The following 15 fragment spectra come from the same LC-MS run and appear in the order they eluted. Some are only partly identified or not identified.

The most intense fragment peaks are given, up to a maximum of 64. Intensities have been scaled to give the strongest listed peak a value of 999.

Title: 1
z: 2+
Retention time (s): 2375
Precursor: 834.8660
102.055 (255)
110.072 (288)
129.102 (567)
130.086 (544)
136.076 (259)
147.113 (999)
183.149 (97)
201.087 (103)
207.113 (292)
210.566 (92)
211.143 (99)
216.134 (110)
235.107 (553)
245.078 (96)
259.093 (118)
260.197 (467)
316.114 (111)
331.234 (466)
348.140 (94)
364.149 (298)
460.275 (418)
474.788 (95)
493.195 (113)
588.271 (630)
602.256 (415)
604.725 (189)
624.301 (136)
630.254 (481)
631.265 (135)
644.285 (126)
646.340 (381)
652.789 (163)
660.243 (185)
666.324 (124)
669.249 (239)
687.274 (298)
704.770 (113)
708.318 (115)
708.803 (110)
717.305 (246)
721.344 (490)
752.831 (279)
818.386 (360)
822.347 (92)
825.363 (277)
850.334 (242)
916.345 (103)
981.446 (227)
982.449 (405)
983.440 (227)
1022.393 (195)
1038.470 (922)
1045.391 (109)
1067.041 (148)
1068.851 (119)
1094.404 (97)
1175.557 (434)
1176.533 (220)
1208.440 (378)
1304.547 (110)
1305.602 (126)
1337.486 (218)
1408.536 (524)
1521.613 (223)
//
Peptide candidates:
  YAEEHGYGDADEAIK as its M+1 isotope (very high)
Theoretical neutral mass: 1666.7111 Da | Explained intensity: 82% | Bonds covered: 12 of 14 | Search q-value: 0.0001
Fragment assignments:
imm(E)	102.055
imm(H)	110.072
y1-H2O	129.102
y1-NH3	130.086
imm(Y)	136.076
y1	147.113
AE internal	201.087
a2	207.113
b2	235.107
DE internal	245.078
EE internal	259.093
y2	260.197
ADE internal	316.114
y3	331.234
b3	364.149
y4	460.275
b4	493.195
y11^2	588.271
a5	602.256
b11^2	604.725
b5	630.254
y12-NH3^2	644.285
y6	646.340
y12^2	652.789
b12-H2O^2	660.243
b12^2	669.249
b6	687.274
b13^2	704.770
y13-H2O^2	708.318
y13-NH3^2	708.803
y13^2	717.305
y14^2	752.831
y8	818.386
a7	822.347
parent-H2O^2	825.363
b7	850.334
y9	981.446
y9 M+1	982.449
b9	1022.393
y10	1038.470
b11	1208.440
b12	1337.486
b13	1408.536
b14	1521.613

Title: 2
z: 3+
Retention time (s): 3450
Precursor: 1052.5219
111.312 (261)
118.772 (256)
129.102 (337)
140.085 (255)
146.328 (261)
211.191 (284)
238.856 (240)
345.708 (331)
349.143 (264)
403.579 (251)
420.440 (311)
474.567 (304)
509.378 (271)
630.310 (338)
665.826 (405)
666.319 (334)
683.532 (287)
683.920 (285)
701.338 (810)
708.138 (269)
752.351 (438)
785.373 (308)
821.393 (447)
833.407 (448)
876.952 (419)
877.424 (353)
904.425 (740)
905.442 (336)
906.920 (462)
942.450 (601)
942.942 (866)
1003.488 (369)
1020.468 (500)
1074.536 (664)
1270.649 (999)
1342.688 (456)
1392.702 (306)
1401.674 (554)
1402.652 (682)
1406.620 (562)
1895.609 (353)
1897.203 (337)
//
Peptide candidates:
  KDEQPVEGHPAAAAPAAGDAPVAVAGGAATAEEK as its M+2 isotope (high)
Theoretical neutral mass: 3152.5374 Da | Explained intensity: 45% | Bonds covered: 11 of 33 | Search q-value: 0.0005
Fragment assignments:
y1-H2O	129.102
b12^2	630.310
b13^2	665.826
b14^2	701.338
b16^2	785.373
y9	833.407
y20^2	876.952
y10	904.425
b19^2	906.920
b20^2	942.450
y11	1003.488
b9	1020.468
y12	1074.536
y14	1270.649
b14	1401.674

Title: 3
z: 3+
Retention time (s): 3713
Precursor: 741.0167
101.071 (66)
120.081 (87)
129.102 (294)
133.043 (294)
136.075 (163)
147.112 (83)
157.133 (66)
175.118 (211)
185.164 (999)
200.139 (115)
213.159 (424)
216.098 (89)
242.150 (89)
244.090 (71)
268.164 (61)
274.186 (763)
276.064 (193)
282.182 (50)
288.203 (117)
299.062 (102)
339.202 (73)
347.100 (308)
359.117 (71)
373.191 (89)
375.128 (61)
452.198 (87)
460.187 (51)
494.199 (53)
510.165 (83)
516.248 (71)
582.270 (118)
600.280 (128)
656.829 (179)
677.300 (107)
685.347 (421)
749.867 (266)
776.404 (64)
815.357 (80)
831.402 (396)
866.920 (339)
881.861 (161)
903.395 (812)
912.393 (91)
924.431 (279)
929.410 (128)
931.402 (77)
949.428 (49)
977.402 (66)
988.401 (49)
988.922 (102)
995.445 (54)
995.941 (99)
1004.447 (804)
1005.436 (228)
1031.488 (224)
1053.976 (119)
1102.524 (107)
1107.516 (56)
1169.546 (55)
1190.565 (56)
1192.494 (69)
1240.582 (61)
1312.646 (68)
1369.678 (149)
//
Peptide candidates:
  IVC(+57.02)DAYEGPLAKPEAC(+57.02)GDVR as its M+1 isotope (very high)
Theoretical neutral mass: 2219.0351 Da | Explained intensity: 76% | Bonds covered: 15 of 19 | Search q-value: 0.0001
Fragment assignments:
imm(C(cam))	133.043
imm(Y)	136.075
y1	175.118
a2	185.164
AK internal	200.139
b2	213.159
GPL internal	268.164
y2	274.186
C(+57.02)D internal	276.064
PLA internal	282.182
GPLA internal	339.202
C(+57.02)DA internal	347.100
b3	373.191
y8^2	452.198
C(+57.02)DAY internal	510.165
y9^2	516.248
y12^2	656.829
y6	677.300
y13^2	685.347
y14^2	749.867
y15^2	831.402
y16^2	866.920
y8	903.395
y17^2	924.431
y18-H2O^2	995.445
y18-NH3^2	995.941
y18^2	1004.447
b9	1005.436
y9	1031.488
y19^2	1053.976
y10	1102.524
y12	1312.646
y13	1369.678

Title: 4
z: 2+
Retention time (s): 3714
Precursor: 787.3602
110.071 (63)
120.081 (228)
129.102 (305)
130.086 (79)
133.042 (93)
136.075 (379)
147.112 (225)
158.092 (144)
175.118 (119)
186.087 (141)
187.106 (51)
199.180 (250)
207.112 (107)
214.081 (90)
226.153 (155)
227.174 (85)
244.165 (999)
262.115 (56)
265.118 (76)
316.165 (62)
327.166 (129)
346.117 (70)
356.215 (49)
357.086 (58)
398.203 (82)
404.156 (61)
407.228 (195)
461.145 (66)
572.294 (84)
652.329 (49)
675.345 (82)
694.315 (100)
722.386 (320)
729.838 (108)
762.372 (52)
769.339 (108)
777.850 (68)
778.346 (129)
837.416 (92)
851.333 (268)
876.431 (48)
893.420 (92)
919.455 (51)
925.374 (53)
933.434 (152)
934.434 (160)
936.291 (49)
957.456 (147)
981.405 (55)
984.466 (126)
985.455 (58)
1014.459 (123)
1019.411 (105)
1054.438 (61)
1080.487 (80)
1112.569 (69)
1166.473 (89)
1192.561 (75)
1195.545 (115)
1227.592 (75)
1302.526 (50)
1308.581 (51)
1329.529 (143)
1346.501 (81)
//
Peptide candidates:
  NAC(+57.02)DKFDPAFYPK as its M+1 isotope (very high)
Theoretical neutral mass: 1571.7079 Da | Explained intensity: 59% | Bonds covered: 11 of 12 | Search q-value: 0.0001
Fragment assignments:
imm(F)	120.081
y1-H2O	129.102
y1-NH3	130.086
imm(C(cam))	133.042
imm(Y)	136.075
y1	147.112
a2	158.092
b2	186.087
y2-H2O	226.153
y2	244.165
PAF internal	316.165
b3	346.117
C(+57.02)DK internal	404.156
y3	407.228
b4	461.145
y11^2	694.315
y6	722.386
y12^2	729.838
parent-H2O^2	777.850
parent-NH3^2	778.346
y7	837.416
b7	851.333
y8	984.466
b9	1019.411
y9	1112.569
b10	1166.473
y10	1227.592

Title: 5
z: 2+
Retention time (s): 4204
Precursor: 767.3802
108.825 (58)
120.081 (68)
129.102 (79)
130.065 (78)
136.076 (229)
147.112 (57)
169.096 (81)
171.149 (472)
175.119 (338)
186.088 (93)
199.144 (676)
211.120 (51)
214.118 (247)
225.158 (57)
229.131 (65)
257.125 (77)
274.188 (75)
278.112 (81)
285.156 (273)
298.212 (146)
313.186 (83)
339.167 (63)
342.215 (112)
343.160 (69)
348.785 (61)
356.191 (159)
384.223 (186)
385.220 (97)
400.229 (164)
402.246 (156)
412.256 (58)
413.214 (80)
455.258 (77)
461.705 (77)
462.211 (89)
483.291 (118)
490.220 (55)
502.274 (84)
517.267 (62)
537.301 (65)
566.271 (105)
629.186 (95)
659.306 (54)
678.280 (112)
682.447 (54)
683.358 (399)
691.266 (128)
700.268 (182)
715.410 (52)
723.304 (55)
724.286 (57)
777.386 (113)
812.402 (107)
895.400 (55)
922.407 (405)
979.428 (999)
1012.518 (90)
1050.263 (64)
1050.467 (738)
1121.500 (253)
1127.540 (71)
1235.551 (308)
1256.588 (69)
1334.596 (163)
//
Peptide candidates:
  VVVNAAGPFC(+57.02)DEVR as its M+1 isotope (very high)
Theoretical neutral mass: 1531.7453 Da | Explained intensity: 64% | Bonds covered: 9 of 13 | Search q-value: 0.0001
Fragment assignments:
imm(F)	120.081
a2	171.149
y1	175.119
NA internal	186.088
b2	199.144
VN internal	214.118
NAA internal	257.125
y2	274.188
VNA internal	285.156
b3	298.212
VVN internal	313.186
VNAA internal	356.191
VVNA internal	384.223
y3-H2O	385.220
b4	412.256
y7^2	461.705
y7^2 M+1	462.211
b5	483.291
y8^2	490.220
b6-NH3	537.301
y12-NH3^2	659.306
y5	678.280
y7	922.407
y8	979.428
y9	1050.467
y10	1121.500
y11	1235.551

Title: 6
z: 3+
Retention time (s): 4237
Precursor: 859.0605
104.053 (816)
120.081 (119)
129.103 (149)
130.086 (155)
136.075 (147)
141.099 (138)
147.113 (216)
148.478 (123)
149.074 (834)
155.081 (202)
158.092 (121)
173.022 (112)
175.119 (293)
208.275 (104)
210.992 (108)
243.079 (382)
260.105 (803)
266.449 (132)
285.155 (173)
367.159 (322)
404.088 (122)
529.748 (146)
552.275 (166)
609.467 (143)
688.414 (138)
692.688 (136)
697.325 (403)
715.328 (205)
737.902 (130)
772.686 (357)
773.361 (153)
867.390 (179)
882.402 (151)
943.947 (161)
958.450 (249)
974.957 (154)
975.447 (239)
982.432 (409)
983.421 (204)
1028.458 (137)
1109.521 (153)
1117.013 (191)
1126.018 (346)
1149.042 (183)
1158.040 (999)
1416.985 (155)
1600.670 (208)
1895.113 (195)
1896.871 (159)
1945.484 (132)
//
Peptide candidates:
  MQPGPDGKYPYTGSIDC(+57.02)AM(+15.99)QTLK as its M+1 isotope (high)
Theoretical neutral mass: 2573.1600 Da | Explained intensity: 43% | Bonds covered: 6 of 22 | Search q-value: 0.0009
Fragment assignments:
imm(M)	104.053
y1-H2O	129.103
y1-NH3	130.086
imm(Y)	136.075
y1	147.113
b2-NH3	243.079
b2	260.105
PGPD internal	367.159
PGPDGK internal	552.275
y15^2	882.402
y17^2	974.957
y8	982.432
y20^2	1109.521
y21-H2O^2	1149.042
y21^2	1158.040

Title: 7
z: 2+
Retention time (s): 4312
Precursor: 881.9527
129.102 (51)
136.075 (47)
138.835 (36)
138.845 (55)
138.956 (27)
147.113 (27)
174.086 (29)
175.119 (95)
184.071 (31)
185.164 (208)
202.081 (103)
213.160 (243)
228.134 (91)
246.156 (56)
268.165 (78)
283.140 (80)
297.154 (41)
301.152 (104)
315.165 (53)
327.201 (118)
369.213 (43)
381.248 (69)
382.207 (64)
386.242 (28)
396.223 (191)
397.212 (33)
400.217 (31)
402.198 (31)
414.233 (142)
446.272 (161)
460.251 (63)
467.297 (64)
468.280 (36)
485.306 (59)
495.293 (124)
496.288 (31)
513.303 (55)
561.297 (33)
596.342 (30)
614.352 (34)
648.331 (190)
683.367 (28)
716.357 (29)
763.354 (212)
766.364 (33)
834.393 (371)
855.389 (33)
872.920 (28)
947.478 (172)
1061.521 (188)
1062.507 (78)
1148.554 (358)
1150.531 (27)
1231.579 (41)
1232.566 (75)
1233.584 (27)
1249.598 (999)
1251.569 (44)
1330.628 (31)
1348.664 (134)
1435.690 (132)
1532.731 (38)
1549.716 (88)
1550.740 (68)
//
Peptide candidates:
  VLNSVTSNLADSDSLAR as its M+1 isotope (very high)
Theoretical neutral mass: 1760.8905 Da | Explained intensity: 81% | Bonds covered: 14 of 16 | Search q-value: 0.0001
Fragment assignments:
NS-CO internal	174.086
y1	175.119
NS-H2O internal	184.071
a2	185.164
NS internal	202.081
b2	213.160
LN internal	228.134
y2	246.156
NSV-H2O internal	283.140
LNS-H2O internal	297.154
NSV internal	301.152
LNS internal	315.165
b3	327.201
a4	386.242
b4-H2O	396.223
b4-NH3	397.212
NSVT internal	402.198
b4	414.233
y4	446.272
a5	485.306
b5-H2O	495.293
b5	513.303
y5	561.297
b6-H2O	596.342
b6	614.352
y6	648.331
b7-H2O	683.367
y7	763.354
y15-H2O^2	766.364
y8	834.393
y9	947.478
y10	1061.521
y11	1148.554
y12-H2O	1231.579
y12-NH3	1232.566
y12	1249.598
y13	1348.664
y14	1435.690
y15-NH3	1532.731

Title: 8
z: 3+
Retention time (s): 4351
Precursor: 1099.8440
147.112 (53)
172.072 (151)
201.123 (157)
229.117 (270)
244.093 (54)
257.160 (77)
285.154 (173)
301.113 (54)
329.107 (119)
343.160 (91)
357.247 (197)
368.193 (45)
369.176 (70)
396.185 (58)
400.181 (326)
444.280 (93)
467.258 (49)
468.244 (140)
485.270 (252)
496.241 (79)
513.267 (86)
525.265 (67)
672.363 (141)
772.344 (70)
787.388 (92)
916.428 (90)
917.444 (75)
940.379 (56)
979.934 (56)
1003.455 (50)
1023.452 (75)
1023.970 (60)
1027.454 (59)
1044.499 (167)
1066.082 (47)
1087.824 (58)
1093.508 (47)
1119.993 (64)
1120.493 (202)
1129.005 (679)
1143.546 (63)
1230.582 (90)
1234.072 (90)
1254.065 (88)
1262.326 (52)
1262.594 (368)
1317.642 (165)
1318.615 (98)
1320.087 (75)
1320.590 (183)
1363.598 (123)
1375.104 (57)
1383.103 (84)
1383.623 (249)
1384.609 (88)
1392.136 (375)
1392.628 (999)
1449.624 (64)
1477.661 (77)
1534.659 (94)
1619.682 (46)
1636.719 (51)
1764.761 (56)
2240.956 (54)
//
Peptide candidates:
  VENGIGSDGPLPNSGHENGFSSVQEDNNSPIK as its M+2 isotope (very high)
Theoretical neutral mass: 3294.5025 Da | Explained intensity: 80% | Bonds covered: 21 of 31 | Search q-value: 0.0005
Fragment assignments:
y1	147.112
NG internal	172.072
a2	201.123
b2	229.117
EN internal	244.093
NGI internal	285.154
ENG internal	301.113
b3	343.160
y3	357.247
b4	400.181
y4	444.280
a5	485.270
b5-NH3	496.241
b5	513.267
y6	672.363
b8	772.344
y7	787.388
y8	916.428
y18^2	979.934
y19^2	1023.452
y9-NH3	1027.454
y9	1044.499
parent-NH3^3	1093.508
y21-H2O^2	1119.993
y21-NH3^2	1120.493
y21^2	1129.005
y10	1143.546
y11	1230.582
y23^2	1234.072
y24-NH3^2	1254.065
y24^2	1262.594
y12	1317.642
y25^2	1320.087
b14-NH3	1320.590
y26^2	1363.598
y27-H2O^2	1383.103
y27-NH3^2	1383.623
y27^2	1392.136
y27^2 M+1	1392.628

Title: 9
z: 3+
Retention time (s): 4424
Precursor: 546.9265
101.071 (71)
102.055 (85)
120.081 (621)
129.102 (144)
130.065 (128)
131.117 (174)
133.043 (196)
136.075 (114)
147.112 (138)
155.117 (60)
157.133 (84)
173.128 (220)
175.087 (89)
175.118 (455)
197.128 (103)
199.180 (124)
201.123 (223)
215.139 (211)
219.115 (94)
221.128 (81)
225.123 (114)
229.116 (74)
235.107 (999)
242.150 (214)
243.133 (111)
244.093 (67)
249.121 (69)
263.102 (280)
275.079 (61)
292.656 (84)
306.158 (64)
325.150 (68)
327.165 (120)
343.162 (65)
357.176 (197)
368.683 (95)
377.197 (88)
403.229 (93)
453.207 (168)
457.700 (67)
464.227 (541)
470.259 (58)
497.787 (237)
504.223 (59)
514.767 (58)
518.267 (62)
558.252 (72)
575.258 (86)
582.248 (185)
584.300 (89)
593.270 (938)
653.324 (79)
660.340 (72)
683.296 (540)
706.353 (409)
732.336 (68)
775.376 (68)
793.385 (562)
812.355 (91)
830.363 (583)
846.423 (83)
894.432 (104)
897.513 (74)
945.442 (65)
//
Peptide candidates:
  LQDLNC(+57.02)TSIESAMR as its M+1 isotope (very high)
Theoretical neutral mass: 1636.7549 Da | Explained intensity: 38% | Bonds covered: 12 of 13 | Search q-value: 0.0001
Fragment assignments:
imm(Q)	101.071
imm(E)	102.055
imm(C(cam))	133.043
y1	175.118
b2-NH3	225.123
b2	242.150
y2	306.158
DLN internal	343.162
b3	357.176
y3	377.197
y4	464.227
b4	470.259
y5-H2O	575.258
b5	584.300
y5	593.270
y6	706.353
y7-H2O	775.376
y7	793.385
y8	894.432

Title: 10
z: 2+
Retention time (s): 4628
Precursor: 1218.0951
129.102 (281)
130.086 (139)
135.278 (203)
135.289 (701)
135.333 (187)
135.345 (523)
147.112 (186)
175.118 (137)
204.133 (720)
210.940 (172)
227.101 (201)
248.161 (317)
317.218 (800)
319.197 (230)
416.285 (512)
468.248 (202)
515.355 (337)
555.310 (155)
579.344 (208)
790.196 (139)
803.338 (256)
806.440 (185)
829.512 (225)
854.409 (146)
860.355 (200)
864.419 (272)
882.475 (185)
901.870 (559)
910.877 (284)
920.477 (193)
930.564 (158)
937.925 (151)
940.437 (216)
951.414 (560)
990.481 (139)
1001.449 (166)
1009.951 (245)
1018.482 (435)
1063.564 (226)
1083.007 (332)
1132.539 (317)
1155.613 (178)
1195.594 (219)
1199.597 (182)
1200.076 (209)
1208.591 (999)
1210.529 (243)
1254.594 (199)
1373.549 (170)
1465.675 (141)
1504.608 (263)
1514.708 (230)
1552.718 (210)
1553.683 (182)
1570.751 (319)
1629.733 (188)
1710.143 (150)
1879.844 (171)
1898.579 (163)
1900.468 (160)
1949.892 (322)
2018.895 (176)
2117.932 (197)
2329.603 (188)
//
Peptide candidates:
  AVVEGVGDHGC(+57.02)EYMTGGTVVVLGK as its M+1 isotope (very high)
Theoretical neutral mass: 2433.1668 Da | Explained intensity: 56% | Bonds covered: 16 of 23 | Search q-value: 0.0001
Fragment assignments:
y1-H2O	129.102
y1-NH3	130.086
y1	147.112
y2	204.133
y3	317.218
y4	416.285
y5	515.355
b6	555.310
b15^2	803.338
y9	829.512
y16^2	854.409
b17^2	860.355
b9	864.419
b18-H2O^2	901.870
b18^2	910.877
y10	930.564
y18^2	940.437
b19-H2O^2	951.414
b20^2	1009.951
y20^2	1018.482
y21^2	1083.007
y22^2	1132.539
parent-H2O^2	1208.591
b12	1210.529
b14	1504.608
y15	1570.751
y18	1879.844
b20	2018.895
b21	2117.932

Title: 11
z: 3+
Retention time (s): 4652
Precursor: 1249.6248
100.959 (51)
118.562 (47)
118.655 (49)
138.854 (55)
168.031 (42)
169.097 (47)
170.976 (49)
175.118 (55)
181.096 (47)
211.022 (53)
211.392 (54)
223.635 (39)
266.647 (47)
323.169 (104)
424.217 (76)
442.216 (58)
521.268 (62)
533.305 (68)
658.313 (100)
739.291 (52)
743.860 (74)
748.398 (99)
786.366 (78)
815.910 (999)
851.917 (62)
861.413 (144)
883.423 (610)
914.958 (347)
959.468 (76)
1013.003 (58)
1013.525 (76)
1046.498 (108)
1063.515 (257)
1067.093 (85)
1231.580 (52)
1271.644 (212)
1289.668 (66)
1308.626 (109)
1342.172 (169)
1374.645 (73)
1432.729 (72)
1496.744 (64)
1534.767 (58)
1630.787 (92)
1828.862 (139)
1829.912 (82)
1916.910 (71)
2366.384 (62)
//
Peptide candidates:
  QSNTSHTPPLPPQ(+0.98)TYAPVPTPPQPISQPPPNESSR as its M+1 isotope (low)
  QSNTSHTPPLPPQTYAPVPTPPQPISQPPPNESSR as its M+2 isotope (very low)
Fragment assignments, assuming the first:
AP internal	169.097
y1	175.118
PPQ internal	323.169
TPPQ internal	424.217
y8^2	442.216
PTPPQ internal	521.268
PPQPI internal	533.305
b7-NH3	739.291
y7	786.366
y15^2	815.910
b16^2	861.413
y8	883.423
y17^2	914.958
b18^2	959.468
b10-NH3	1046.498
b10	1063.515
y25^2	1342.172

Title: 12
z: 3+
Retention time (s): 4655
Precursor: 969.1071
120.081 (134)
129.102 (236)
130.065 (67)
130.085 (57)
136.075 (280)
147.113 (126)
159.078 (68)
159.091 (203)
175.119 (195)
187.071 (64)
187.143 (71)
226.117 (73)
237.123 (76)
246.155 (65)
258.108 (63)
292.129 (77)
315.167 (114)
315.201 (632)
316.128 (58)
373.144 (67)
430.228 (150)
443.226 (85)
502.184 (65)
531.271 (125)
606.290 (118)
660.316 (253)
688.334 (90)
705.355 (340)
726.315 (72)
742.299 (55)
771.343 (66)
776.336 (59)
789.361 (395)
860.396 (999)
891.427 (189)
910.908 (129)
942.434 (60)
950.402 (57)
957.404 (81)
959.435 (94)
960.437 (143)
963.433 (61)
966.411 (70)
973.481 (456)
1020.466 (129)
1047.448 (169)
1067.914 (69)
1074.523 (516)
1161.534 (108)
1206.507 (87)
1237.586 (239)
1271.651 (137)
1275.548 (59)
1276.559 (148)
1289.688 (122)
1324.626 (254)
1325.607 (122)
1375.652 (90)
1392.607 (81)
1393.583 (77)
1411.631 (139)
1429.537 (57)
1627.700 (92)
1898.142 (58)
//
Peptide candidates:
  ADKQYVWEGEADTSSYTIAEETDPAK as its M+1 isotope (very high)
Theoretical neutral mass: 2903.2985 Da | Explained intensity: 70% | Bonds covered: 20 of 25 | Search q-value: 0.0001
Fragment assignments:
y1-H2O	129.102
y1-NH3	130.085
imm(Y)	136.075
y1	147.113
a2	159.078
imm(W)	159.091
b2	187.071
GEA internal	258.108
QY internal	292.129
b3	315.167
y3	315.201
WE internal	316.128
y4	430.228
b4	443.226
y5	531.271
b5	606.290
y6	660.316
b6-NH3	688.334
b6	705.355
y7-H2O	771.343
y7	789.361
y8	860.396
b7	891.427
b17-H2O^2	957.404
b17^2	966.411
y9	973.481
b8	1020.466
y10	1074.523
y11	1237.586
y12	1324.626
b12	1392.607
y13	1411.631

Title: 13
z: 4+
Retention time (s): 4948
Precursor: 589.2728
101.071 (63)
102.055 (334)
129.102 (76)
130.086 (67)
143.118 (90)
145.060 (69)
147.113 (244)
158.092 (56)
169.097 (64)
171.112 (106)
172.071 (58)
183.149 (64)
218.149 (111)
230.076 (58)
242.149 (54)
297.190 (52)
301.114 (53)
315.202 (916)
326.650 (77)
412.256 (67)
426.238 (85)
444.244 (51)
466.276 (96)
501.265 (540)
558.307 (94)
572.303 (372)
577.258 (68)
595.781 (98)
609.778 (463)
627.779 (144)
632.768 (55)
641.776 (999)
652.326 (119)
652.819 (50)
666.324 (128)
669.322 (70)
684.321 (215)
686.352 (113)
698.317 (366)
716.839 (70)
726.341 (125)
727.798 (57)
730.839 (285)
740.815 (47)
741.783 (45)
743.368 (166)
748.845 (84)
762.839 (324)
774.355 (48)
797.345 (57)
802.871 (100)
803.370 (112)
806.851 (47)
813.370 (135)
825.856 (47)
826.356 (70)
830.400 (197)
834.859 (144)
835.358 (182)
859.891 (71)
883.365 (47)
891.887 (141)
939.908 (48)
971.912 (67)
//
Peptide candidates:
  LGIQPIMM(+15.99)SAGELESGNAGEPAK + a calcium ion in place of two protons (+37.947 Da) (site open) (low)
  LGIQPIM(+15.99)MSAGELESGNAGEPAK plus a calcium ion in place of two protons (+37.947 Da), site not determined (low)
Fragment assignments, assuming the first:
imm(Q)	101.071
imm(E)	102.055
y1-H2O	129.102
y1-NH3	130.086
a2	143.118
y1	147.113
b2	171.112
y2	218.149
y3-H2O	297.190
y3	315.202
b4	412.256
y4-H2O	426.238
y4	444.244
y5	501.265
y6	572.303
y7-NH3	669.322
y7	686.352
y8-NH3	726.341
y8	743.368
y9-NH3	813.370
y9	830.400
y19-CH4SO^2	939.908
y19^2	971.912

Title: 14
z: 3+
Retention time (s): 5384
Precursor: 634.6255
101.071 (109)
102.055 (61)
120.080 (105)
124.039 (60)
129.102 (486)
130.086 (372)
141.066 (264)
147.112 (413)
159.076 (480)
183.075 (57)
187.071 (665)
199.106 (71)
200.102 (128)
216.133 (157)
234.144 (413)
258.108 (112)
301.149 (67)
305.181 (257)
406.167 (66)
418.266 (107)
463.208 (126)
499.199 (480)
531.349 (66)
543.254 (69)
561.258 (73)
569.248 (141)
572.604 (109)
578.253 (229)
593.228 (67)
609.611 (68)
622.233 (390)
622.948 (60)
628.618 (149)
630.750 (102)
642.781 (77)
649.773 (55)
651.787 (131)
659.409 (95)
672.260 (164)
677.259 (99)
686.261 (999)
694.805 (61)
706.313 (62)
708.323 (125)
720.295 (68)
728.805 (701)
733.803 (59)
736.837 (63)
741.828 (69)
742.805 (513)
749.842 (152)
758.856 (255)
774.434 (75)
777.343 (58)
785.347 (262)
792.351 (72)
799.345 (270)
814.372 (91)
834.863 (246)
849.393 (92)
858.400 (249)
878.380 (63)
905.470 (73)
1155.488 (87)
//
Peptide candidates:
  GEAQTLFPDMDQLIASK and a calcium ion in place of two protons (+37.947 Da), position not fixed by the fragments (high)
Fragment assignments:
imm(Q)	101.071
imm(E)	102.055
imm(F)	120.080
y1-H2O	129.102
y1-NH3	130.086
y1	147.112
a2	159.076
b2	187.071
AQ internal	200.102
y2-H2O	216.133
y2	234.144
b3	258.108
AQT internal	301.149
y3	305.181
y4	418.266
y5	531.349
y10-H2O^2	569.248
y15^3	572.604
y10^2	578.253
parent-H2O^3	628.618
y11-H2O^2	642.781
y11^2	651.787
y6	659.409
y12^2	708.323
y13-H2O^2	749.842
y13^2	758.856
y7	774.434
y14-NH3^2	814.372
y15-H2O^2	849.393
y15^2	858.400
y8	905.470
y10	1155.488

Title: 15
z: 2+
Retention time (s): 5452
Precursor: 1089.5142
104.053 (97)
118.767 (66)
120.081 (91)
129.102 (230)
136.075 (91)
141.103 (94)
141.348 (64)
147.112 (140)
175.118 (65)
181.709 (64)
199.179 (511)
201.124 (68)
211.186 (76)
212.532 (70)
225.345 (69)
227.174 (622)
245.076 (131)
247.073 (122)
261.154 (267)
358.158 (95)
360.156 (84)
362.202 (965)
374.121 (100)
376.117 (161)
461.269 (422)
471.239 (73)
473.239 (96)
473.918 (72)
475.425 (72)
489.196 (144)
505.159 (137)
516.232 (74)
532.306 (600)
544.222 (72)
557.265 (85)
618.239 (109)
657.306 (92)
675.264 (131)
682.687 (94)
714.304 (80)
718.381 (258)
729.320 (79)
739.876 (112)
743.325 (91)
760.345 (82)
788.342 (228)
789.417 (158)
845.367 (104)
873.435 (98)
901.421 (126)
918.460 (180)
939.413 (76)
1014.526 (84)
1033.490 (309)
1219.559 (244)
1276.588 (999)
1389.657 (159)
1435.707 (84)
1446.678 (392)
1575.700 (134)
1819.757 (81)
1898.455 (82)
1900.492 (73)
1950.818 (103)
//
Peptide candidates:
  ILMDEEGLGWDEAWAVTNK as its M+1 isotope (very high)
Theoretical neutral mass: 2176.0147 Da | Explained intensity: 74% | Bonds covered: 15 of 18 | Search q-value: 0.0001
Fragment assignments:
imm(M)	104.053
y1-H2O	129.102
y1	147.112
a2	199.179
VT internal	201.124
b2	227.174
DE internal	245.076
MD internal	247.073
y2	261.154
LMD internal	360.156
y3	362.202
MDE internal	376.117
y4	461.269
b4	473.239
LMDE internal	489.196
MDEE internal	505.159
y5	532.306
y6	718.381
a7	760.345
b7	788.342
y7	789.417
a8	873.435
b8	901.421
y8	918.460
y9	1033.490
y10	1219.559
y11	1276.588
y12	1389.657
y13	1446.678
y17	1950.818

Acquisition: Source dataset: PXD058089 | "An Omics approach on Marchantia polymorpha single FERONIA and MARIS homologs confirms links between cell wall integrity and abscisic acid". Origin (species): Marchantia polymorpha. Conditions of this sample: run type: fraction series; material: thallus with rhizoids; pooled conditions: Tak-1, Tak-2, Mpfer-1, Mpmri-1; extract: strong cation exchange fractionation; fraction: SCX fraction 6. Protease for the digest: trypsin. The mass spectrometer used was Q Exactive Plus, with HCD as the fragmentation method.